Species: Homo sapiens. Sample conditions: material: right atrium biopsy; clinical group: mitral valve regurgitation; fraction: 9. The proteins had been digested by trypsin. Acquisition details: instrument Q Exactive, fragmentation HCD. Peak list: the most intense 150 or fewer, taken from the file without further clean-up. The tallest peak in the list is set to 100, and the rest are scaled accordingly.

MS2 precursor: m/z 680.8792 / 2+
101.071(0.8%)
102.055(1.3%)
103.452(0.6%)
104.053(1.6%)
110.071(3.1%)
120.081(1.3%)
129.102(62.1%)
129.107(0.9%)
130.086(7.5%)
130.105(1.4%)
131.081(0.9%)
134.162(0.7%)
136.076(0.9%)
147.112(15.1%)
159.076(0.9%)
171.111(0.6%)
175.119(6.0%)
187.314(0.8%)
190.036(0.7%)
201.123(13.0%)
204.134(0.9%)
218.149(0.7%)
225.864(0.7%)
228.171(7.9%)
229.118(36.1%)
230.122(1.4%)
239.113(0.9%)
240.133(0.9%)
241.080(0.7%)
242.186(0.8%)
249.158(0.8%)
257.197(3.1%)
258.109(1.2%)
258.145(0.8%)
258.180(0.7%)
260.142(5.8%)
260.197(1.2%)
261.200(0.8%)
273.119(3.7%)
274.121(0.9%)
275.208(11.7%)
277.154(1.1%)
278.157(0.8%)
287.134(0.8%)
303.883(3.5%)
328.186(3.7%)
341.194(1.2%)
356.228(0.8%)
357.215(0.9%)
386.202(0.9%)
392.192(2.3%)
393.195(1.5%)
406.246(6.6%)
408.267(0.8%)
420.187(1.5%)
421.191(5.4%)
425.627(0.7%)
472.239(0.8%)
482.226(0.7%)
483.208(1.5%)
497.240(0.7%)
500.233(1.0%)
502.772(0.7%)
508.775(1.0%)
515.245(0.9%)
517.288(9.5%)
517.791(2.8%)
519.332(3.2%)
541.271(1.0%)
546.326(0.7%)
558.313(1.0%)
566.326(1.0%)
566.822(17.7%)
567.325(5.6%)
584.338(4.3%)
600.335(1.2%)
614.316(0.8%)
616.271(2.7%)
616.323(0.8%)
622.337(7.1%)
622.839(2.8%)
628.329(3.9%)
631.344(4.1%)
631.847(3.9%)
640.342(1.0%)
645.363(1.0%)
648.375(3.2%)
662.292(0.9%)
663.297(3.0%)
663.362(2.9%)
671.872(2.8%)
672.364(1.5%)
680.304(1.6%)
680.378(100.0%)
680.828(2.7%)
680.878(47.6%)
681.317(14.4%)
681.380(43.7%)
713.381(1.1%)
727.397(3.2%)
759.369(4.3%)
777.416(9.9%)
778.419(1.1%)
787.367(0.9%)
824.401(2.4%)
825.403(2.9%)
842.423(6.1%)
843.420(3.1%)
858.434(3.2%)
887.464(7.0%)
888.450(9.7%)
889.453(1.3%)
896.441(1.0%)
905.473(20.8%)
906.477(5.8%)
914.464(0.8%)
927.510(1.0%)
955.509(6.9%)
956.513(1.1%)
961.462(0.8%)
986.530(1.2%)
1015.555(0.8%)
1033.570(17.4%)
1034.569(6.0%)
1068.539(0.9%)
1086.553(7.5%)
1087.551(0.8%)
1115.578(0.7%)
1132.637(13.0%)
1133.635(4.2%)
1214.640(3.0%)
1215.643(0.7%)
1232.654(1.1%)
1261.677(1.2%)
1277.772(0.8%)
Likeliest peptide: VEVKQEEIMKK [0.99]
PTMs: none; Formula: C59H105N15O19S; Share of listed intensity explained: 69%; Backbone bonds with an ion: 10 of 10; Species: Homo sapiens; Precursor neutral mass: 1359.744 Da
Annotated peaks: 101.071 (immonium Q); 102.055 (immonium E); 104.053 (immonium M); 129.102 (y1-18); 130.086 (y1-17); 130.105 (y1-18 iso1); 147.112 (y1); 201.123 (a2); 228.171 (internal VK); 229.118 (b2); 230.122 (b2 iso1); 257.197 (y2-18); 258.109 (internal QE); 258.180 (y2-17); 260.142 (internal MK); 275.208 (y2); 328.186 (b3); 356.228 (internal VKQ); 357.215 (internal EVK); 386.202 (internal KQE); 406.246 (y3); 500.233 (internal QEEI); 508.775 (y8-17^2); 515.245 (internal KQEE); 517.288 (y8^2); 517.791 (y8^2 iso1); 519.332 (y4); 558.313 (y9-17^2); 566.326 (b5-18); 566.822 (y9^2); 567.325 (y9^2 iso1); 584.338 (b5); 622.337 (y10-18^2); 622.839 (y10-18^2 iso1); 631.344 (y10^2); 631.847 (y10^2 iso1); 648.375 (y5); 671.872 (precursor-18^2); 672.364 (precursor-17^2); 680.878 (precursor^2); 681.380 (precursor^2 iso1); 713.381 (b6); 777.416 (y6); 778.419 (y6 iso1); 825.403 (b7-17); 842.423 (b7); 843.420 (b7 iso1); 887.464 (y7-18); 888.450 (y7-17); 889.453 (y7-17 iso1); 905.473 (y7); 906.477 (y7 iso1); 927.510 (a8); 955.509 (b8); 956.513 (b8 iso1); 1015.555 (y8-18); 1033.570 (y8); 1034.569 (y8 iso1); 1068.539 (b9-18); 1086.553 (b9); 1087.551 (b9 iso1); 1132.637 (y9); 1133.635 (y9 iso1); 1214.640 (b10); 1215.643 (b10 iso1); 1261.677 (y10)